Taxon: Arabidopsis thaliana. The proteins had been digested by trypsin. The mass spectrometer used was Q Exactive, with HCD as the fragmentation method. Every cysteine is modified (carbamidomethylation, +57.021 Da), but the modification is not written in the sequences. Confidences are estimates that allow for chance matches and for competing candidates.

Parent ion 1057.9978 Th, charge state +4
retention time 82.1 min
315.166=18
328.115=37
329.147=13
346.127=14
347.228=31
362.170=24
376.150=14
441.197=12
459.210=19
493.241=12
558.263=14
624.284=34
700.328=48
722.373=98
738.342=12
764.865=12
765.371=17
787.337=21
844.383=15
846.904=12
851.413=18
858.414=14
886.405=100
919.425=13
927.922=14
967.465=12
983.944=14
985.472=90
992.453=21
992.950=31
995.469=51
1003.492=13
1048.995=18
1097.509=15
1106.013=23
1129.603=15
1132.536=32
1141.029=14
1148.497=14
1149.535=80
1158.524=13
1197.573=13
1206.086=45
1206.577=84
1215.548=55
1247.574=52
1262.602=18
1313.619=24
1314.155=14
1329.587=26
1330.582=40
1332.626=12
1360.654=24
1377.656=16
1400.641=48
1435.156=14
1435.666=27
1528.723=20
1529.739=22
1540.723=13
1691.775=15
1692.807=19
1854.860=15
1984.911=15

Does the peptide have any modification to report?
No, none.

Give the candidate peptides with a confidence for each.
VGGDGKDAWVFDIDETLLSNIEYYKANGYGSEPYDSIK
Confidence: high

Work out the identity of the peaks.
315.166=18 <int. KDA>
328.115=37 <int. DET-H2O>
329.147=13 <b4>
346.127=14 <int. DET>
347.228=31 <y3>
362.170=24 <int. VFD>
376.150=14 <int. PYD>
441.197=12 <n/a>
459.210=19 <int. IDET>
493.241=12 <b10++>
558.263=14 <b11-NH3++>
624.284=34 <b12++>
700.328=48 <b8>
722.373=98 <y6>
738.342=12 <b14++>
764.865=12 <y14++>
765.371=17 <y14++ isotope>
787.337=21 <n/a>
844.383=15 <b16-H2O++>
846.904=12 <n/a>
851.413=18 <y7>
858.414=14 <a9>
886.405=100 <b9>
919.425=13 <y16-NH3++>
927.922=14 <y16++>
967.465=12 <b26+++>
983.944=14 <y17-NH3++>
985.472=90 <b10>
992.453=21 <y17++>
992.950=31 <y17++ isotope>
995.469=51 <y9>
1003.492=13 <n/a>
1048.995=18 <y18++>
1097.509=15 <y19-NH3++>
1106.013=23 <y19++>
1129.603=15 <n/a>
1132.536=32 <b11>
1141.029=14 <y20-NH3++>
1148.497=14 <n/a>
1149.535=80 <y20++>
1158.524=13 <y10>
1197.573=13 <y21-NH3++>
1206.086=45 <y21++>
1206.577=84 <n/a>
1215.548=55 <y11>
1247.574=52 <b12>
1262.602=18 <y22++>
1313.619=24 <n/a>
1314.155=14 <n/a>
1329.587=26 <y12>
1330.582=40 <y12 isotope>
1332.626=12 <n/a>
1360.654=24 <b13>
1377.656=16 <y24++>
1400.641=48 <y13>
1435.156=14 <y25++>
1435.666=27 <y25++ isotope>
1528.723=20 <y14>
1529.739=22 <y14 isotope>
1540.723=13 <y27-NH3++>
1691.775=15 <y15>
1692.807=19 <n/a>
1854.860=15 <y16>
1984.911=15 <n/a>

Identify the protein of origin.
(thale cress) hypothetical protein (AT9943_LOCUS17021, A0A7G2F1H0), residues 99 to 136 (not unique: other genes encoding it, 2).

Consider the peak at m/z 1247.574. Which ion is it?
The ion b12 gives the peak at m/z 1247.574; it corresponds to the first 12 residues (VGGDGKDAWVFD), charge 1+.

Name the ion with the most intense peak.
The peak at m/z 886.405 is the ion b9, which here means the first 9 residues (VGGDGKDAW), charge 1+.

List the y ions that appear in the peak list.
y3, y6, y7, y9, y10, y11, y12, y13, y14, y15, y16, y17, y18, y19, y20, y21, y22, y24 and y25.